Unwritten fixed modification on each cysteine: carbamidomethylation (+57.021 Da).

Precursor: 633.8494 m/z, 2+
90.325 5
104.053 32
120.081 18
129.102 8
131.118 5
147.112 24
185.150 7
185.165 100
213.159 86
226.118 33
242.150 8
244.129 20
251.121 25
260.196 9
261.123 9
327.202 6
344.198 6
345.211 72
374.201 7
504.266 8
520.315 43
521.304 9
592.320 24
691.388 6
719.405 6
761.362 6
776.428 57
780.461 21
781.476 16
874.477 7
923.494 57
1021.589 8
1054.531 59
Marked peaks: 147.112 is y1 +K, 345.211 is y3 +PT, 719.405 is y6 +FNI, 776.428 is y7 +G, 923.494 is y8 +F, 1054.531 is y9 +M, 213.159 is b2 +VL, 344.198 is b3 +M, 129.102 is y1-H2O, 327.202 is y3-H2O, 185.165 is a2, 104.053 is imm. M, 120.081 is imm. F
Top hit: VLMFGFNIPTK
ID confidence: confident
Modifications: none
Chemical formula: C61H95N13O14S
Calculated monoisotopic mass: 1265.6842 Da
Error: +0.0 ppm
Intensity explained: 66%
Bond coverage: 6 of 10
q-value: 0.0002
Protein match: PAT complex subunit CCDC47 (NEZAVI_LOCUS14490, A0A9P0HRN0)
Species: Nezara viridula
Measured neutral mass: 1265.684 Da
Order not fixed by the main ion series: V1-L2, F6-I8, P9-T10
Looks chimeric with: HLAAQAVLSMLQEVEEK [z=3] - 504.266 is y4, 592.320 is b6, 691.388 is b7, 761.362 is y6

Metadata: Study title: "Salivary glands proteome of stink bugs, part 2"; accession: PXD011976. The sample material stems from Nezara viridula. The sample: material: salivary glands; sex and stage: mature female; extract: soluble protein extract, trypsin digest. Protease for the digest: trypsin. Instrument: Q Exactive Plus.